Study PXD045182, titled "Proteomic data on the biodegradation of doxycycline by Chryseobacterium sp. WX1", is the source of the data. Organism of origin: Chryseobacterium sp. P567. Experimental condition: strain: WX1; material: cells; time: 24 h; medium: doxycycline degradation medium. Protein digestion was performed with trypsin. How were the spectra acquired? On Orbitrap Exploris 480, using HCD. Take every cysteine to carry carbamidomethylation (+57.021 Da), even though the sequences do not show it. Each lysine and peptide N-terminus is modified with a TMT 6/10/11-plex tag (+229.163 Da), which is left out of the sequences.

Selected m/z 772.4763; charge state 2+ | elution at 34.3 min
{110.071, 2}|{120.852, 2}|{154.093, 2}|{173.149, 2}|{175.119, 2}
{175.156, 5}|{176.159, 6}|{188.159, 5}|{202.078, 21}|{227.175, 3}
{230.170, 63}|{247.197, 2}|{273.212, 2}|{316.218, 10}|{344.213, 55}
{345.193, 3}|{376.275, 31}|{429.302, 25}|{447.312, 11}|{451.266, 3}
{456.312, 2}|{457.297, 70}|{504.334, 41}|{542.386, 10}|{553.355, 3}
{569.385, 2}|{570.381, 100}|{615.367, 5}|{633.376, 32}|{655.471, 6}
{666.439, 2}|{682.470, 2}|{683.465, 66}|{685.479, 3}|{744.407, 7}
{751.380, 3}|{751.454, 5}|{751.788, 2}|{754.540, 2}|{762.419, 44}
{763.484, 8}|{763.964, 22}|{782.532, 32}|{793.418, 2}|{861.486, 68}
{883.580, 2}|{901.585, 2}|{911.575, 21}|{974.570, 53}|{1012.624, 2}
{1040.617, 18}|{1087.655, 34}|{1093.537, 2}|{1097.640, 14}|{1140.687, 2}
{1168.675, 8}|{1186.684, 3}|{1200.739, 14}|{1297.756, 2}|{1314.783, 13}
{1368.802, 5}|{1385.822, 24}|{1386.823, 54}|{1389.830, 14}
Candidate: NLLIVEEGAK (0.99)
Mods: only the fixed ones
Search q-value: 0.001
Residues the ladder does not order: none
Peak assignments: int. LL at 227.175, cleaved tag at 230.170, a1 at 316.218, b1 at 344.213, y1 at 376.275, a2 at 429.302, y2 at 447.312, b2 at 457.297, y3 at 504.334, a3 at 542.386, b3-NH3 at 553.355, b3 at 570.381, y4-H2O at 615.367, y4 at 633.376, a4 at 655.471, b4-NH3 at 666.439, b4 at 683.465, y5-H2O at 744.407, a5 at 754.540, y5 at 762.419, prec-NH3++ at 763.964, b5 at 782.532, y6 at 861.486, a6 at 883.580, b6 at 911.575, y7 at 974.570, a7 at 1012.624, b7 at 1040.617, y8 at 1087.655, b8 at 1097.640, a9 at 1140.687, b9 at 1168.675, y9 at 1200.739